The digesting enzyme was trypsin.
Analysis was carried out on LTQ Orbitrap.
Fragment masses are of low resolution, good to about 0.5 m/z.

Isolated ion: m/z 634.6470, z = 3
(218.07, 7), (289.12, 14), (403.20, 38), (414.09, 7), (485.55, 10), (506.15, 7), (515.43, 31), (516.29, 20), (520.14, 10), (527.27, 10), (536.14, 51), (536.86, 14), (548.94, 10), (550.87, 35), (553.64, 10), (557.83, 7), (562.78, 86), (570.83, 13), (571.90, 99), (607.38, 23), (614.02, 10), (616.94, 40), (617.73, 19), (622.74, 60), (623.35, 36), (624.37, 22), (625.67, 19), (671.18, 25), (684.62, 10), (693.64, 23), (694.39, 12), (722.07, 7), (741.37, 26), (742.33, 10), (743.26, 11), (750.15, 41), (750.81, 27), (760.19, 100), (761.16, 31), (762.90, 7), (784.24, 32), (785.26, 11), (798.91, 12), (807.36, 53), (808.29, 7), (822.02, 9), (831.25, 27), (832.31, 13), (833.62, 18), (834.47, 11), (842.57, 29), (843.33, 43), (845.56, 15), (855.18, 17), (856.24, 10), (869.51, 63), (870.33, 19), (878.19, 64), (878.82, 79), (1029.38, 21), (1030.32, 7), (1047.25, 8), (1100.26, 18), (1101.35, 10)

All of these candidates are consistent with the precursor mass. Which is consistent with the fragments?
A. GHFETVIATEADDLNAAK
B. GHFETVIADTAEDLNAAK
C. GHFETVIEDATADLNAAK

Candidate B: GHFETVIADTAEDLNAAK. b and y ions matched to peaks: 14 for A, 18 for B and 12 for C.

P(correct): 0.99
Fragment ions: 218.07 (y2); 289.12 (y3); 403.20 (y4); 760.19 (y7); 831.25 (y8); 1047.25 (y10); 671.18 (b6); 784.24 (b7); 855.18 (b8); 485.55 (b9++); 536.14 (b10++); 571.90 (b11++); 693.64 (b13++); 750.15 (b14++); 807.36 (b15++); 843.33 (b16++); 878.82 (b17++); 743.26 (y7-NH3); 1029.38 (y10-H2O); 527.27 (b10-H2O++); 562.78 (b11-H2O++); 684.62 (b13-H2O++); 741.37 (b14-H2O++); 869.51 (b17-H2O++); 761.16 (y7 13C); 785.26 (b7 13C); 832.31 (y8 13C); 856.24 (b8 13C)